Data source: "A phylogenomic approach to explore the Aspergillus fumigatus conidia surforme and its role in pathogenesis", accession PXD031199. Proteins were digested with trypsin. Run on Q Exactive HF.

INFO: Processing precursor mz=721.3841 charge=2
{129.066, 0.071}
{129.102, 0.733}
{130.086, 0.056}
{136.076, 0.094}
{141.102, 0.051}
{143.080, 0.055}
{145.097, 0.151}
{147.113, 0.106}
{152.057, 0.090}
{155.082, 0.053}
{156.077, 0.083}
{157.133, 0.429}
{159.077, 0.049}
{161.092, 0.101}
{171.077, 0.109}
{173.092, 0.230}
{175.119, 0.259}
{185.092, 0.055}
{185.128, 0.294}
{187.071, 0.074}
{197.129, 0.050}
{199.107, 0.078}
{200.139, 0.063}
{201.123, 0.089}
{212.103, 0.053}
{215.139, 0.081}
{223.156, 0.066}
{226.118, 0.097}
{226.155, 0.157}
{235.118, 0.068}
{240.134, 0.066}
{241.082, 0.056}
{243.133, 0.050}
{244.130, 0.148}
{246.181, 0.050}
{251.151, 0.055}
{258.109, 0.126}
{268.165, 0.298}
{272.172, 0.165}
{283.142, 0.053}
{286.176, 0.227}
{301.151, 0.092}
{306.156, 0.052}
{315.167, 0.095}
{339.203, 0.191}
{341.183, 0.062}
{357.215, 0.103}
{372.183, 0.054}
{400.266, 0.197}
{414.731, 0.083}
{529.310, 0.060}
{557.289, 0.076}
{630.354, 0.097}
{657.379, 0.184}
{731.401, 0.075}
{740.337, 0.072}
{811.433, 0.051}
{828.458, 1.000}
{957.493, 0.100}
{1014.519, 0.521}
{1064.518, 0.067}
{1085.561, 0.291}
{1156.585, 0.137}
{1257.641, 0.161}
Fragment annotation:
828.458 → y7
1014.519 → y9
157.133 → a2
268.165 → b3-H2O
185.128 → b2
1085.561 → y10
175.119 → y1
173.092 → int(TA)
286.176 → b3
400.266 → y3
339.203 → b4-H2O
272.172 → y2
1257.641 → y12
226.155 → int(KP)
145.097 → int(TA-CO)
244.130 → int(TAA)
1156.585 → y11
258.109 → int(AGE)
357.215 → b4
957.493 → y8
630.354 → y5
226.118 → int(TAA-H2O)
301.151 → int(TAAG)
414.731 → y7²⁺
215.139 → int(IT)
199.107 → int(PT)
557.289 → int(PTTEK)
731.401 → y6
187.071 → int(GE)
129.066 → int(AG)
529.310 → y4
143.080 → int(AA)
155.082 → int(TA-H2O)
811.433 → y7-NH3
197.129 → int(IT-H2O)
159.077 → int(GE-CO)
Suggested sequence: AITAAGEPTTEKPR
Posterior probability: 99%
Other candidates: -
Mods: none
Chemical formula: C61H104N18O22
Calculated monoisotopic mass: 1440.7573 Da
Bonds covered: 12 of 13
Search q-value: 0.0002
Observed mass: 1440.754 Da